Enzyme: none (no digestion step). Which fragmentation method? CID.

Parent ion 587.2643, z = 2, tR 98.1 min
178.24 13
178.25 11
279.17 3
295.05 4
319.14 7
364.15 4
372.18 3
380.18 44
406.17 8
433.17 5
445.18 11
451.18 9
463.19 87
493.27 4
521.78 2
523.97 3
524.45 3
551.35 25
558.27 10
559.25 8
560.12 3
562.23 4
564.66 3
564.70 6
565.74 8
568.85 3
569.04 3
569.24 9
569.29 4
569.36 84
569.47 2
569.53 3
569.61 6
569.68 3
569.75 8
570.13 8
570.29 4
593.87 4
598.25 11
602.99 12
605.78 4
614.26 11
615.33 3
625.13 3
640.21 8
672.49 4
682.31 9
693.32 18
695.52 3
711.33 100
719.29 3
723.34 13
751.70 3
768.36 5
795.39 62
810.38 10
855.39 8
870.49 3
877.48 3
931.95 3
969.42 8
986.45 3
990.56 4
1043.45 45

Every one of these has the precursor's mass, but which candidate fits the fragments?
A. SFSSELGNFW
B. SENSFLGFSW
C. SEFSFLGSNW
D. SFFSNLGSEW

SEFSFLGSNW, labeled C.

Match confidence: 0.99
Fragment annotation:
319.14	y2
406.17	y3
463.19	y4
723.34	y6
810.38	y7
364.15	b3
451.18	b4
598.25	b5
711.33	b6
768.36	b7
855.39	b8
969.42	b9
445.18	y4-H2O
558.27	y5-H2O
559.25	y5-NH3
433.17	b4-H2O
693.32	b6-H2O
372.18	int(LGSN)